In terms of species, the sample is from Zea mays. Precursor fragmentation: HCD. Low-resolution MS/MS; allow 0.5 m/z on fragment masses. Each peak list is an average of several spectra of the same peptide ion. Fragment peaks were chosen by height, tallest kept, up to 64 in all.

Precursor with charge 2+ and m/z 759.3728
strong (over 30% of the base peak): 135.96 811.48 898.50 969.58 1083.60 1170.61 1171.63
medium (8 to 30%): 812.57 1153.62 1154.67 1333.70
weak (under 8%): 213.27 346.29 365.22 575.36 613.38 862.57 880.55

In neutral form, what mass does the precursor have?
1516.731 Da, i.e. (m/z − 1.00728) × 2.

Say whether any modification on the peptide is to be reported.
Negative.

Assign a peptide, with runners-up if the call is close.
ALYSNASSWSYLR - 99%

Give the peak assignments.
{"imm Y": 135.96, "y6+": 811.48, "y6+ isotope": 812.57, "y7-H2O+": 880.55, "y7+": 898.50, "y8+": 969.58, "y9+": 1083.60, "y10-NH3+": 1153.62, "y10-NH3+ isotope": 1154.67, "y10+": 1170.61, "y10+ isotope": 1171.63, "y11+": 1333.70}